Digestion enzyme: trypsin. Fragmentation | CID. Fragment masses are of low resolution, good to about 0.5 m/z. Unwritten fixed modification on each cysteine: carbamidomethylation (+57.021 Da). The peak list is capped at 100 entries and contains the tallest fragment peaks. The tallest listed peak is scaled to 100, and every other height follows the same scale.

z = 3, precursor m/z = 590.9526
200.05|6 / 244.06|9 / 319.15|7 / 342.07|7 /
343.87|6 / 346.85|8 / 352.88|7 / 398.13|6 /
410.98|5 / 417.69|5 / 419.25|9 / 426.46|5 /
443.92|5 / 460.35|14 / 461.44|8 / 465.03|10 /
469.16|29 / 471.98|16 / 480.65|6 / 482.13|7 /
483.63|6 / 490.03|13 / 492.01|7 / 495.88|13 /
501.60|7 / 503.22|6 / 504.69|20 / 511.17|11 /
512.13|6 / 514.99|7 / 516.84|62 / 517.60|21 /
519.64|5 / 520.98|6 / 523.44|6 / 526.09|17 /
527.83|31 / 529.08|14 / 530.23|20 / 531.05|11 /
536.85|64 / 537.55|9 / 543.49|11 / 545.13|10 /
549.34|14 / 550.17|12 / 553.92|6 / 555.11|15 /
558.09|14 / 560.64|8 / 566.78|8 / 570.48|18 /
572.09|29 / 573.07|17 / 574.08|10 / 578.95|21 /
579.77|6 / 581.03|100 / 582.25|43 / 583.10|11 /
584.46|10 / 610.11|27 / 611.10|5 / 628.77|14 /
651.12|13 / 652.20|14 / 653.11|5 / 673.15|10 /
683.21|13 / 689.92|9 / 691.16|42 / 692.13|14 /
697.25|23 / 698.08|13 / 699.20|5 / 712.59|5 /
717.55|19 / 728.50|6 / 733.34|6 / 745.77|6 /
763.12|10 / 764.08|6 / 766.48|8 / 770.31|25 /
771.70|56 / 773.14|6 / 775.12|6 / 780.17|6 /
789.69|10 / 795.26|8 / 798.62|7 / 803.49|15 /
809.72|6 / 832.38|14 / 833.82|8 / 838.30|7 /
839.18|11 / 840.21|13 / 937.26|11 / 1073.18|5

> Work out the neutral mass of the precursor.
A neutral mass of 1769.836 Da follows from (m/z − 1.00728) × 3.

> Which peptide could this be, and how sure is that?
SLHGWGHGSNGAGYKSR
Confidence: 90%

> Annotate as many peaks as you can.
b12++ or b5+ (581.03), b11-H2O++ (536.85), b14++ (691.16), b13++ or y5+ (610.11), y14++ (717.55), b9++ (460.35), b8+ (832.38), y2-H2O+ (244.06)

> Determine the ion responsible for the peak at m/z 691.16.
At m/z 691.16: b14++, corresponding to the first 14 residues (SLHGWGHGSNGAGY), charge 2+.

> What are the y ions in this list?
y14.

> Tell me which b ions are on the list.
b8, b9 and b14.

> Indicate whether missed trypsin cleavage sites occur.
1 (after K15).